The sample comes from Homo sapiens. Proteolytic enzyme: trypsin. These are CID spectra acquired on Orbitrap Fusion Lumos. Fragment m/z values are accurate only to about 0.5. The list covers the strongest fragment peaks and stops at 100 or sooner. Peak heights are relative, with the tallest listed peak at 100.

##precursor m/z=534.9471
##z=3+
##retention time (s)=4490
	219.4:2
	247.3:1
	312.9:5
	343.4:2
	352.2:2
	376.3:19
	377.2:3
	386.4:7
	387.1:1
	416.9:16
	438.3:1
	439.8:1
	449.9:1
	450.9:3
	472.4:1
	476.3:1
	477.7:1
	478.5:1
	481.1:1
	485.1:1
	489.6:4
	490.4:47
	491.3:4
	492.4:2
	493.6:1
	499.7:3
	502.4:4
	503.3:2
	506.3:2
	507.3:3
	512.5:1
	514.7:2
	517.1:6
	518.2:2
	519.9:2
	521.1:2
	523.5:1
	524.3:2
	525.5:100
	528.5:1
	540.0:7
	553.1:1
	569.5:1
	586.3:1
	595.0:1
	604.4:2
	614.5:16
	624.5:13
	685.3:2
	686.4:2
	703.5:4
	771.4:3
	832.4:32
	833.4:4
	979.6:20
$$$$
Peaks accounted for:
376.3 → y1+ +K[TMT6plex]
525.5 → y2+ +C[Methylthio]
624.5 → y3+ +V
312.9 → y3++
771.4 → y4+ +F
386.4 → y4++
450.9 → y5++ +E
604.4 → b4+
703.5 → b5+ +V
832.4 → b6+ +E
416.9 → b6++
979.6 → b7+ +F
490.4 → b7++
540.0 → b8++ +V
614.5 → b9++ +C[Methylthio]
507.3 → y2-H2O+
377.2 → y1+ isotope
833.4 → b6+ isotope
Candidate: [TMT6plex]-TGESVEFVC[Methylthio]K[TMT6plex] - near certain
Chemical formula: C64[13C]8H117N13[15N]2O21S2; Monoisotopic mass: 1601.8199 Da; Explained intensity: 82%; Cleavages seen: 6 of 9; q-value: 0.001; Protein's organism: Homo sapiens; Neutral mass: 1601.819 Da; Residues whose order the peaks leave open: T1-S4